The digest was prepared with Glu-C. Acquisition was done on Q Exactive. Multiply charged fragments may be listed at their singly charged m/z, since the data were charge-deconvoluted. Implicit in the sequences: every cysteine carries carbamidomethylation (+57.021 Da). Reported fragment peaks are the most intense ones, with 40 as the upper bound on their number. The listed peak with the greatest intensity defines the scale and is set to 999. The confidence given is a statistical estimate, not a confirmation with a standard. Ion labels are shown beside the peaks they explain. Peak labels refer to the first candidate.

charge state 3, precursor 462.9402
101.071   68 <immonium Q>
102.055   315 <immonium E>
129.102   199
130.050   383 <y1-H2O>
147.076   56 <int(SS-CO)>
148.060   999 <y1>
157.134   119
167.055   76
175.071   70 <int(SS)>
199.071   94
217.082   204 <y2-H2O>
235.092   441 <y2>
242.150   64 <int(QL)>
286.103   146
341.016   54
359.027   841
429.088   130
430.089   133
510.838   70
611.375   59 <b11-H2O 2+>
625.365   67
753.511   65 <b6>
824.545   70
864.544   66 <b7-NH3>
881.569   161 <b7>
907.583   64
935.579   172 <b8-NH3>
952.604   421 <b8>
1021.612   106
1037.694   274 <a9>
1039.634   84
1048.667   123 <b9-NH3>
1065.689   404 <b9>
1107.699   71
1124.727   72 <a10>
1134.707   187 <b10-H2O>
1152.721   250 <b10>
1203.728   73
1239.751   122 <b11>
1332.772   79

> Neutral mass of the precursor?
Evaluating 3 × (m/z − 1.00728) gives 1385.799 Da.

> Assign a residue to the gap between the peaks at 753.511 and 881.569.
The two peaks differ by 128.058; this matches glutamine (Q), residue mass 128.059.

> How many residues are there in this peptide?
Residues: 12.

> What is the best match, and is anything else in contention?
RVKKQLQALSSE (very high)

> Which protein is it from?
Radixin (RDX, P35241), residues 523 to 534.